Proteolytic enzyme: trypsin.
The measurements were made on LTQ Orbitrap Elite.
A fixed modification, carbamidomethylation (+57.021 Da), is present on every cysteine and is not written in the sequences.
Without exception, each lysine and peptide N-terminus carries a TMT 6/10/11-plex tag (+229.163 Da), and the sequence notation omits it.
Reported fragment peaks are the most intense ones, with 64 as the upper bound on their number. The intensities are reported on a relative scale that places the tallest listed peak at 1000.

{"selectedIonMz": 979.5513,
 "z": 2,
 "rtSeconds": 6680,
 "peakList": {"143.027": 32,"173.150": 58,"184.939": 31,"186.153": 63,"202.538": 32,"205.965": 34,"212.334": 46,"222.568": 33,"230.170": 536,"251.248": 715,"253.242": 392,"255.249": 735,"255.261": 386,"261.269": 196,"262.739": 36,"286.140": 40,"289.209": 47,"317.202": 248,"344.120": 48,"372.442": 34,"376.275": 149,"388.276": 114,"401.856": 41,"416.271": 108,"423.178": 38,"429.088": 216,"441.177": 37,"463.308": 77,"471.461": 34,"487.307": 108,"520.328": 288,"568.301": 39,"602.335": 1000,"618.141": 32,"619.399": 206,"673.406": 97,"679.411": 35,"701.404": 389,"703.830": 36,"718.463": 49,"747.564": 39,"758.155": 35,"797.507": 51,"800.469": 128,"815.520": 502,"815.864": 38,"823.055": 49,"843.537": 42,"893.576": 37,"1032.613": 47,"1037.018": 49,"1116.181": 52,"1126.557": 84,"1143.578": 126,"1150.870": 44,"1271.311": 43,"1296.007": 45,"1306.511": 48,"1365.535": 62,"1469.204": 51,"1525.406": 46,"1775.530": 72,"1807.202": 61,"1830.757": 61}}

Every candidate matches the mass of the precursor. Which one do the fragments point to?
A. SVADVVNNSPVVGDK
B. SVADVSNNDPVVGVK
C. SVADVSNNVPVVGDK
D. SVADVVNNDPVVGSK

D, sequence SVADVVNNDPVVGSK. b and y ions matched to peaks: 7 for A, 6 for B, 6 for C and 13 for D.

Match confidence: 99%
Fragment matches: 230.170 intact tag, 286.140 int VAD, 289.209 a1, 317.202 b1, 344.120 int NND, 376.275 y1, 388.276 a2, 416.271 b2, 463.308 y2, 487.307 b3, 520.328 y3, 602.335 b4, 619.399 y4, 673.406 a5, 701.404 b5, 718.463 y5, 797.507 y6-H2O, 800.469 b6, 815.520 y6, 1126.557 b9-NH3, 1143.578 b9